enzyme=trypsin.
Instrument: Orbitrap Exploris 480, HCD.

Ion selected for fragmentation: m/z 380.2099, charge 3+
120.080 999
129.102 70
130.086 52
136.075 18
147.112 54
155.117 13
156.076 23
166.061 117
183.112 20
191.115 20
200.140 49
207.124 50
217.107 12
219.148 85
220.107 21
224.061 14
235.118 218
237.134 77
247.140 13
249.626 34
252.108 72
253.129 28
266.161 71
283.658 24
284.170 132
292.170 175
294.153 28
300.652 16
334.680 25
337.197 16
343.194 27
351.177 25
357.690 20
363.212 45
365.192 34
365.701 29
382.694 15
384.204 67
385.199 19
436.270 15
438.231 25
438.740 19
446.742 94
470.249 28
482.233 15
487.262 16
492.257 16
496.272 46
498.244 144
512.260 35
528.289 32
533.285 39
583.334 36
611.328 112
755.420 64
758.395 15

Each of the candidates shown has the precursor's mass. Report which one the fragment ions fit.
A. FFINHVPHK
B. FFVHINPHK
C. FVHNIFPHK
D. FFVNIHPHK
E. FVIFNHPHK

FVHNIFPHK, candidate C. The matched b and y ions number 5 for A, 5 for B, 13 for C, 5 for D and 7 for E.

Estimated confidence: 99%
Matched peaks: y1+ +K at 147.11; y2+ +H at 284.17; y3++ +P at 191.12; y4+ +F at 528.29; y6+ +NI at 755.42; y7++ +H at 446.74; y8++ +V at 496.27; b2+ +FV at 247.14; b3+ +H at 384.20; b4+ +N at 498.24; b4++ at 249.63; b5+ +I at 611.33; b6+ +F at 758.40; y1-H2O+ at 129.10; y1-NH3+ at 130.09; y2-H2O+ at 266.16; y3-H2O+ at 363.21; y7-NH3++ at 438.23; a2+ at 219.15; a4+ at 470.25; a5+ at 583.33; int PH-CO at 207.12; int PH at 235.12; int VH at 237.13; int HN at 252.11; int VHN at 351.18; int HNI at 365.19; int HNIF at 512.26; F immonium at 120.08